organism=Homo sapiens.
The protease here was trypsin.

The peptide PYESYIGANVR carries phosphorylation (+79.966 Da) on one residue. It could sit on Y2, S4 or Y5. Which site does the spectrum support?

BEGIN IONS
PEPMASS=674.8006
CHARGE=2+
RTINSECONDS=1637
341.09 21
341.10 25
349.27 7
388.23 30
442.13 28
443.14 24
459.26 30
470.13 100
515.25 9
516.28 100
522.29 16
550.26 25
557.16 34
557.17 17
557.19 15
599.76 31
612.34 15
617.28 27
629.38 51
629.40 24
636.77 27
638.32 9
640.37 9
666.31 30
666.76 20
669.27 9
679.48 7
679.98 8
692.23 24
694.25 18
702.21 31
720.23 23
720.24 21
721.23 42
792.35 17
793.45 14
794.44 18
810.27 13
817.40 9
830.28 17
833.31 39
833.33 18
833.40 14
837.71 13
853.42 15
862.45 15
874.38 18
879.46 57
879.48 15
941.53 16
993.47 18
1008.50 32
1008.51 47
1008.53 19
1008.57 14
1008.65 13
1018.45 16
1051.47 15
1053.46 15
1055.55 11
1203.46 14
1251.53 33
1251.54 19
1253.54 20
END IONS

Y2 is the modified position, so the peptide reads PY[+79.9663]ESYIGANVR. With the modification on Y2 there is a fit to b3 at 470.13, y8 at 879.46 and y9 at 1008.51; with it on S4 there is not. With the modification on Y2 there is a fit to b3 at 470.13, y8 at 879.46 and y9 at 1008.51; with it on Y5 there is not.

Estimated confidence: confident
Marked peaks:
b2: 341.09
y3: 388.23
a3: 442.13
y4: 459.26
b3: 470.13
y5: 516.28
b4: 557.16
y6-17: 612.34
y6: 629.38
a5: 692.23
b5-18: 702.21
b5: 720.23
b6: 833.31
y8-17: 862.45
y8: 879.46
y9: 1008.51
y10: 1251.54